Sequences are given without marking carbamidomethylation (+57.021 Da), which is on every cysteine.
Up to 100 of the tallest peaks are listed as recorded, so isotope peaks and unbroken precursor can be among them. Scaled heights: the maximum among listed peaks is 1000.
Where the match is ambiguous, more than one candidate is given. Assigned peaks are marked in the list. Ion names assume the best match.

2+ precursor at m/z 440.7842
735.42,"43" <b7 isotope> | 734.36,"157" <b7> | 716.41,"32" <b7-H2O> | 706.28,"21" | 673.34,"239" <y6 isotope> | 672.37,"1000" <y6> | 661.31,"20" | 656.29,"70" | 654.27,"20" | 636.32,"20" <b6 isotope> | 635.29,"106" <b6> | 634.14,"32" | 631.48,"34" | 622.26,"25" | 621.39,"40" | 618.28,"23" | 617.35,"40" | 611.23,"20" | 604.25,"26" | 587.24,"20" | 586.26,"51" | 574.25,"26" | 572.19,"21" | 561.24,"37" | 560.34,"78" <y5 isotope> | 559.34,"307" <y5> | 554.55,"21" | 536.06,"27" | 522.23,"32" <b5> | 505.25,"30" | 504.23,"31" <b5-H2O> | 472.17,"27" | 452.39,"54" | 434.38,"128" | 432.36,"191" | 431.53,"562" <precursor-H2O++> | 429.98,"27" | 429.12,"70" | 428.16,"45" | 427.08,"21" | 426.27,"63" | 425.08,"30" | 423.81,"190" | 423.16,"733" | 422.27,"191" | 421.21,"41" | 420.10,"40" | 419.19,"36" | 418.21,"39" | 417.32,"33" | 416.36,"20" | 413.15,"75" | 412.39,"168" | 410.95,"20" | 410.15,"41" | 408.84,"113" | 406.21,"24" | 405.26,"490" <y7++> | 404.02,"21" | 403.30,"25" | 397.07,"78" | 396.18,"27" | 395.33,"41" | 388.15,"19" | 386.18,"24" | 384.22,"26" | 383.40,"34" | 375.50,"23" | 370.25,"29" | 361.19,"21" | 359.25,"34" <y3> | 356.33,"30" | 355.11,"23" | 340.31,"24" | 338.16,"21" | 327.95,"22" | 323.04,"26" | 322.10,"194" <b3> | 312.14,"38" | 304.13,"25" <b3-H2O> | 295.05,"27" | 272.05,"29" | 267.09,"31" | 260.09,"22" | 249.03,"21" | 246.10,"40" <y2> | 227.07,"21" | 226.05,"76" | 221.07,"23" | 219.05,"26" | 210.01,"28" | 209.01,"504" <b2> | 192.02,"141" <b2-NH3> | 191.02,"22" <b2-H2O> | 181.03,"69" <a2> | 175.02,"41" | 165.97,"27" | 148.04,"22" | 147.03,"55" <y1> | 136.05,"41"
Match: AHLSILVK
Match confidence: very high
Elemental formula: C41H73N11O10; Monoisotopic mass: 879.5542 Da; Backbone bonds with an ion: 6 of 7; Observed mass: 879.554 Da; Termini: one end was not made by the enzyme; Order not fixed by the main ion series: S4-I5

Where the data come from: The sample: run type: standard; material: synthetic tryptic peptide pool. How were the spectra acquired? On Orbitrap Fusion ETD, using CID. Fragment masses are of low resolution, good to about 0.5 m/z. Sample: chemically synthesised peptides.